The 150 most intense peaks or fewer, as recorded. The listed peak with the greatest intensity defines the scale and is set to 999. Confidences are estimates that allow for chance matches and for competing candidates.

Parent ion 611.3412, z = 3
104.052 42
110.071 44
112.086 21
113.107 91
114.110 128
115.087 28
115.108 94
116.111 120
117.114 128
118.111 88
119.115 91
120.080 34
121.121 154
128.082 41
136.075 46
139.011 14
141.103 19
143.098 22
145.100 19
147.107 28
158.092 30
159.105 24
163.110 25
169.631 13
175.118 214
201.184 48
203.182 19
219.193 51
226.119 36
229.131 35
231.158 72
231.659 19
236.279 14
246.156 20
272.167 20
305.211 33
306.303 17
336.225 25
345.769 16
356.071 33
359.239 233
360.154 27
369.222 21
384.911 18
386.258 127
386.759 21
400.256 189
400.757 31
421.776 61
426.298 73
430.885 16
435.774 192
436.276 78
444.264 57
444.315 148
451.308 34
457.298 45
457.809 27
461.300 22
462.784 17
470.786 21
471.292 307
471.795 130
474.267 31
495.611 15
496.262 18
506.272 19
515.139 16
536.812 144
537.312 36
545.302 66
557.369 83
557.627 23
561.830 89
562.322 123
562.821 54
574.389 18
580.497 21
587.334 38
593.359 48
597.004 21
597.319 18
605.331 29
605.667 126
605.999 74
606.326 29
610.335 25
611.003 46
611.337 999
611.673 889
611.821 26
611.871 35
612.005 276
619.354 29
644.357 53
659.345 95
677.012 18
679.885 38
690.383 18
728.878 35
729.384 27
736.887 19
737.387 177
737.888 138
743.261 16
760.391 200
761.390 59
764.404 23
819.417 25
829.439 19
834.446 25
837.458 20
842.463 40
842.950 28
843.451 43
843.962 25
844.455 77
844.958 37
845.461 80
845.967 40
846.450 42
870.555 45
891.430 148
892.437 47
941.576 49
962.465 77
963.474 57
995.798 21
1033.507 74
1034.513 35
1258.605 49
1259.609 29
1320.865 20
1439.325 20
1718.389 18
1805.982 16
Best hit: [iTRAQ8plex]-RIPQAAMTNADLAR (confident)
Molecular formula: C70[13C]7H134N25[15N]O23S; Explained intensity: 72%; Backbone bonds with an ion: 13 of 13; Neutral mass: 1831.002 Da
Assignments: {"611.337": "prec³⁺", "611.673": "prec³⁺ 13C", "471.292": "b6²⁺", "612.005": "prec³⁺ 13C2", "359.239": "y3", "175.118": "y1", "760.391": "y7", "435.774": "b5²⁺", "400.256": "b4²⁺", "737.387": "b11²⁺", "121.121": "tag reporter", "891.430": "y8", "536.812": "b7²⁺", "737.888": "b11²⁺ 13C", "471.795": "b6²⁺ 13C", "114.110": "tag reporter", "117.114": "tag reporter", "605.667": "prec-NH3³⁺", "116.111": "tag reporter", "659.345": "y6", "115.108": "tag reporter", "113.107": "tag reporter", "119.115": "tag reporter", "118.111": "tag reporter", "557.369": "b2-NH3", "436.276": "b5²⁺ 13C", "962.465": "y9", "1033.507": "y10", "605.999": "prec-NH3³⁺ 13C", "231.158": "b1²⁺", "545.302": "y5", "761.390": "y7 13C", "963.474": "y9 13C", "644.357": "b9²⁺", "941.576": "b6", "1258.605": "y12", "892.437": "y8 13C", "870.555": "b5", "104.052": "Imm-M", "587.334": "b8²⁺", "679.885": "b10²⁺", "226.119": "int PQ", "537.312": "b7²⁺ 13C", "229.131": "y2-NH3", "728.878": "b11-NH3²⁺", "1034.513": "y10 13C", "305.211": "intact tag", "474.267": "y4", "400.757": "b4²⁺ 13C", "158.092": "y1-NH3", "1259.609": "y12 13C", "605.331": "prec-H2O³⁺", "729.384": "b11-NH3²⁺ 13C", "336.225": "b3²⁺", "112.086": "Imm-R-NH3", "246.156": "y2", "829.439": "b13²⁺", "231.659": "b1²⁺ 13C", "574.389": "b2", "462.784": "b6-NH3²⁺"}

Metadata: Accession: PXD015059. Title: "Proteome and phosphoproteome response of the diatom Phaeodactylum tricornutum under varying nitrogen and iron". Sample: Phaeodactylum tricornutum. Conditions of this sample: material: cells. The proteins had been digested by trypsin. Data acquired on LTQ Orbitrap Velos.